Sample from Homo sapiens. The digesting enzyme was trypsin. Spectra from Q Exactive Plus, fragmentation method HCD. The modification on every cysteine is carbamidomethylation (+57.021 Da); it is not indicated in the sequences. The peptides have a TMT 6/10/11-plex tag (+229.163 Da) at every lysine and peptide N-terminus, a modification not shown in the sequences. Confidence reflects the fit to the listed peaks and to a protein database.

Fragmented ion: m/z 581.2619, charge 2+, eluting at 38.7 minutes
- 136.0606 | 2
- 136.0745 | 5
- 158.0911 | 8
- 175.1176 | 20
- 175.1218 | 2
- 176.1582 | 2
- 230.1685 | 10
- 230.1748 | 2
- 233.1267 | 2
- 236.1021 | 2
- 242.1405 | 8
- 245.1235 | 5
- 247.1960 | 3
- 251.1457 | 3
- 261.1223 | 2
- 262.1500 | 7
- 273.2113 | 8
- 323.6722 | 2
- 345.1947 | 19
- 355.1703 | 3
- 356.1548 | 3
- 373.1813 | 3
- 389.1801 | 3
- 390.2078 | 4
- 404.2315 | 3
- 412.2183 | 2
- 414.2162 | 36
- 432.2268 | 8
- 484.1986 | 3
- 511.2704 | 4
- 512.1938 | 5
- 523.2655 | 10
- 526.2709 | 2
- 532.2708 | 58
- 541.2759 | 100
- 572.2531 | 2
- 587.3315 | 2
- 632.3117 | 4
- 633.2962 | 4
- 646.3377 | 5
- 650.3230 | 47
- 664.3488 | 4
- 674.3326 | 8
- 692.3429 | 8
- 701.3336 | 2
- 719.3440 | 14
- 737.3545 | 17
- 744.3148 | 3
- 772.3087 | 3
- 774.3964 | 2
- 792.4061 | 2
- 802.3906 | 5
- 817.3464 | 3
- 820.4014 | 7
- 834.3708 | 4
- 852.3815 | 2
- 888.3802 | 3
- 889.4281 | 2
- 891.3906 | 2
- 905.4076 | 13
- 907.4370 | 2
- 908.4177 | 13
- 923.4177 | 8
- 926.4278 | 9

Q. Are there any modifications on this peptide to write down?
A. Yes, the peptide is modified: phosphorylation on S2.

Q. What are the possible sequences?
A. {"DS(ph)PYQSR": "confident"}

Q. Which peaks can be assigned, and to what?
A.
precursor-H3PO4++	532.2708
y_5	650.3230
b_2-H3PO4	414.2162
y_1	175.1176
b_1	345.1947
y_6-H3PO4	719.3440
whole tag	230.1685
b_4-H3PO4	674.3326
y_1-NH3	158.0911
y_2	262.1500
imm(Y)	136.0745
y_2-NH3	245.1235
b_2	512.1938
b_5-H3PO4	802.3906
y_3	390.2078
b_3-H3PO4	511.2704
y_5-H2O	632.3117
y_5-NH3	633.2962
y_3-NH3	373.1813
internal PYQ	389.1801
b_4	772.3087
a_4	744.3148
a_2	484.1986
internal PY	261.1223
internal PY-CO	233.1267
b_6-H3PO4	889.4281
precursor-H2O++	572.2531

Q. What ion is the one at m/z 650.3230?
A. For m/z 650.3230, the assignment is y_5: the last 5 residues (PYQSR), charge 1+.

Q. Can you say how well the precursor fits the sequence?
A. Against the calculated m/z of 581.2606, the error is +2.3 ppm.

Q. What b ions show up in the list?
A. b1, b2 and b4.

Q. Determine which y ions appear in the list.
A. y1, y2, y3 and y5.